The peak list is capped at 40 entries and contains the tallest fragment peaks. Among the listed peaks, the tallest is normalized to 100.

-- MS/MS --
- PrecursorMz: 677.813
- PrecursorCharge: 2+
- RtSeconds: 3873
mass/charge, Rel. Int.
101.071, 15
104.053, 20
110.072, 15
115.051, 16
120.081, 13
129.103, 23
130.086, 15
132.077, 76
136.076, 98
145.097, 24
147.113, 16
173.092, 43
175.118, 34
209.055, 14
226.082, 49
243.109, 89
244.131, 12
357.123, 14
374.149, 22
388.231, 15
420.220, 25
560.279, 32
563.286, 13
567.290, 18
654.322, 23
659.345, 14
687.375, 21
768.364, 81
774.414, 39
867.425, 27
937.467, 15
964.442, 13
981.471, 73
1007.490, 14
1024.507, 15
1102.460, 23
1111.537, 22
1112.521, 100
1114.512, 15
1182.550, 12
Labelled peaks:
1112.521  y10
243.109  b2
768.364  y7
981.471  y9
226.082  b2-NH3
175.118  y1
867.425  y8
420.220  y4
654.322  y6
374.149  b3
104.053  M immonium
567.290  y5
101.071  Q immonium
357.123  b3-NH3
964.442  y9-NH3
120.081  F immonium
Peptide call: NQMNVNSFGTSR - 99%
Formula: C54H87N19O20S
Matched intensity: 51%
Cleavages seen: 8 of 11
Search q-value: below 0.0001

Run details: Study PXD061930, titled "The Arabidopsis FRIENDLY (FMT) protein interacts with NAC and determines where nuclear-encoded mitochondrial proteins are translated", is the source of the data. The sample under study is from Arabidopsis thaliana. The sample: material: seedlings; time: 8 days growth, 6 h biotin labelling; medium: liquid medium; extract: streptavidin-purified biotinylated proteins, on-bead trypsin digest. Protease for the digest: trypsin. Analysis was carried out on Q Exactive Plus.